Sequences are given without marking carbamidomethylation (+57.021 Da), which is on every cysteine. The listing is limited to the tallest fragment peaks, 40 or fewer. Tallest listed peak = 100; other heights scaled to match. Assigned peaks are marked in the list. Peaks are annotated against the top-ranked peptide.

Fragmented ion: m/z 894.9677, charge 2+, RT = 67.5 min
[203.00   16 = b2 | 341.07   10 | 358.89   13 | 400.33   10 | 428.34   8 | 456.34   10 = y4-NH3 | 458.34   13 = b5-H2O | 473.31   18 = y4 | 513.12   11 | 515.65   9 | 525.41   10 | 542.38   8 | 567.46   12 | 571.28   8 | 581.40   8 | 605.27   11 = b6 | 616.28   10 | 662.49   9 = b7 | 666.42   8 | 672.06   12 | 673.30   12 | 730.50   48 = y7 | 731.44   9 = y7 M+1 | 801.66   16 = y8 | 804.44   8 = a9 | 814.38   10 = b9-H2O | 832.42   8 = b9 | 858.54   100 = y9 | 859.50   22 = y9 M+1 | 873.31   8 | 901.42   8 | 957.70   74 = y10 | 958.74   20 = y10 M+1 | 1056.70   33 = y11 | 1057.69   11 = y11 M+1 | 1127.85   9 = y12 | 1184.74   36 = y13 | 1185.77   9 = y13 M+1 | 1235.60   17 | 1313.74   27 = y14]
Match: AMSSVEGAVVGAGTVLNAR (prob. 99%)
Mass error: +0.5 ppm; Intensity explained: 74%; Bonds covered: 10 of 18; Observed mass: 1787.921 Da

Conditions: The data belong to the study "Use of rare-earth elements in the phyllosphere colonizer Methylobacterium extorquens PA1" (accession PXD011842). The sample analysed here came from Methylorubrum extorquens PA1. The sample was digested using trypsin. Fragmentation was carried out by HCD, with Orbitrap Fusion as the instrument. MS2 resolution: low (0.5 m/z tolerance).